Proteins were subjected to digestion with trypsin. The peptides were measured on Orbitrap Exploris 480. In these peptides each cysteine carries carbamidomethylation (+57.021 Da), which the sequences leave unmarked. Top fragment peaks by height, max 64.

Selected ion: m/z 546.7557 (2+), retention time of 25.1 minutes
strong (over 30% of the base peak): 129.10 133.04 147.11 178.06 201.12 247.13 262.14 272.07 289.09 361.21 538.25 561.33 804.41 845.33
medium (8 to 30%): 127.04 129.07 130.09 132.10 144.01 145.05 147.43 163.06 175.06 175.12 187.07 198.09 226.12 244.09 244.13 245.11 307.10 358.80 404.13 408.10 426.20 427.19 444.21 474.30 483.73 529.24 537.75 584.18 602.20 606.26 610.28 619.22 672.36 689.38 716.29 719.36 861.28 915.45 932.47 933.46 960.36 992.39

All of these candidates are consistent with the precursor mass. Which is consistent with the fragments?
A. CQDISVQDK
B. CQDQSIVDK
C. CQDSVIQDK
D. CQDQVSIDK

(B)
Matched ions (b and y): 7 for A, 11 for B, 7 for C and 8 for D.

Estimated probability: 0.99
Explained peaks: {"129.10": "y1-H2O+", "130.09": "y1-NH3+", "133.04": "a1+", "147.11": "y1+", "201.12": "int. SI", "244.09": "int. QD", "244.13": "y2-H2O+", "245.11": "y2-NH3+", "262.14": "y2+", "272.07": "b2-NH3+", "289.09": "b2+", "361.21": "y3+", "404.13": "b3+", "474.30": "y4+", "537.75": "parent-H2O++", "538.25": "parent-NH3++", "561.33": "y5+", "602.20": "b5-NH3+", "619.22": "b5+", "672.36": "y6-NH3+", "689.38": "y6+", "804.41": "y7+", "915.45": "y8-NH3+", "932.47": "y8+"}